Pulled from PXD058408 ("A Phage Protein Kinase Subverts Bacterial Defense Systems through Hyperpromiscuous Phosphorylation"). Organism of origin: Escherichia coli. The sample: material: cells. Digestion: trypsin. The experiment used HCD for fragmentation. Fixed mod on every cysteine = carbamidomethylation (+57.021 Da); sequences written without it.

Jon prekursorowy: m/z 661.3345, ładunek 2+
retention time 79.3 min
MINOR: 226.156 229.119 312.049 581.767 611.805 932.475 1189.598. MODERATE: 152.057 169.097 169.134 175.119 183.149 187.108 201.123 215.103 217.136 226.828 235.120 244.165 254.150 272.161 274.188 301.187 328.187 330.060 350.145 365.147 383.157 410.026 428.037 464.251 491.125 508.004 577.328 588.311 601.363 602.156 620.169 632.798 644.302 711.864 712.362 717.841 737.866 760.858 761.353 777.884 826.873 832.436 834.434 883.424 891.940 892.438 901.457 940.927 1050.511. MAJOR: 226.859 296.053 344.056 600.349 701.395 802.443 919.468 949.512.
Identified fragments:
175.119 → y1
600.349 → y5
701.395 → y6
832.436 → y7
919.468 → y8
1050.511 → y9
272.161 → b3
901.457 → y8-H2O
254.150 → b3-H2O
244.165 → a3
Ranked matches:
1. ASLMSMTPTLNR (near certain)
Modified residues: none
Calculated monoisotopic mass: 1320.6530 Da
Error: +1.1 ppm
Share of listed intensity explained: 24%
Protein: 4-alpha-glucanotransferase (malQ, P15977)
Organism: Escherichia coli
Neutral mass: 1320.654 Da